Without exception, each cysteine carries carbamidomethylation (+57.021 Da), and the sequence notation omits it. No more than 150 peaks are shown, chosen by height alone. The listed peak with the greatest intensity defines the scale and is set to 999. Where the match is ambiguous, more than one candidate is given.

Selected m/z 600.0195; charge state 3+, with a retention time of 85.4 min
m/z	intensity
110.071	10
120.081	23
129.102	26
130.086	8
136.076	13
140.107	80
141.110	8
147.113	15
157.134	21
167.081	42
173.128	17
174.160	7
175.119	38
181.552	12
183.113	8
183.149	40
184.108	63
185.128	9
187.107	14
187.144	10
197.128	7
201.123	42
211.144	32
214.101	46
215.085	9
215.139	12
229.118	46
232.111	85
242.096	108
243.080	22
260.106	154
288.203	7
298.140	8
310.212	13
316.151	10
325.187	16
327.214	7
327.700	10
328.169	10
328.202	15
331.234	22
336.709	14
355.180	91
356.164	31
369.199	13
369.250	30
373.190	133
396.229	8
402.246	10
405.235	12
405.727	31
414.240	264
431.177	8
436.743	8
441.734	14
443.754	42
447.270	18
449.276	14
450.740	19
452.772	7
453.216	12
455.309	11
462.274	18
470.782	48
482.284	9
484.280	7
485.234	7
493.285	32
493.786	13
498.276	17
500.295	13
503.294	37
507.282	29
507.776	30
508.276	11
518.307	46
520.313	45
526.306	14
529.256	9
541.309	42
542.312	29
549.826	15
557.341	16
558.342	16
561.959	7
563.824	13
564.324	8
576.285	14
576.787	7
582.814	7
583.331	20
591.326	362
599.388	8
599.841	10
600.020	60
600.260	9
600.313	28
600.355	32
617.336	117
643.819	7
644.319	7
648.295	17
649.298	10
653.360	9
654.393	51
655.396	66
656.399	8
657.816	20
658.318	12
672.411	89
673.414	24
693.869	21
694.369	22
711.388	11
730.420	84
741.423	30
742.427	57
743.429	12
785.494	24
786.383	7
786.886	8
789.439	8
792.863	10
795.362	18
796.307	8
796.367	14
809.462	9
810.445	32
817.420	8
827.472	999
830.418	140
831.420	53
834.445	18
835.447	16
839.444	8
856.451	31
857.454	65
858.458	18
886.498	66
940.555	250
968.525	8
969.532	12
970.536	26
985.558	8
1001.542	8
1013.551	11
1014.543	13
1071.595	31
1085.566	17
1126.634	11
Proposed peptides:
1. RGLKPSCTIIPLMK[Propionyl]K, uncertain
Marked peaks: 147.11 [y1 +K]; 331.23 [y2 +K[Propionyl]]; 462.27 [y3 +M]; 672.41 [y5 +PL]; 336.71 [y5++]; 785.49 [y6 +I]; 327.21 [b3 +RGL]; 455.31 [b4 +K]; 450.74 [b8++]; 1013.55 [b9 +I]; 507.28 [b9++]; 1126.63 [b10 +I]; 563.82 [b10++]; 129.10 [y1-H2O]; 130.09 [y1-NH3]; 441.73 [b8-H2O++]; 498.28 [b9-H2O++]; 985.56 [a9]; 600.02 [precursor+++]; 564.32 [b10++ iso1]; 600.36 [precursor+++ iso1]; 673.41 [y5 iso1]

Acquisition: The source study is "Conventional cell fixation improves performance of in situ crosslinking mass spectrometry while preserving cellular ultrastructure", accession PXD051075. The study covers Escherichia coli and Homo sapiens. Sample details: strain: A549; material: cells; treatment: 4% formaldehyde fixation; dose: 1 mM labeling reagent; time: 30 min labeling; medium: Ham's F-12K with 10% FBS. The peptides result from digestion with trypsin. The instrument was Orbitrap Eclipse, and the fragmentation method was HCD.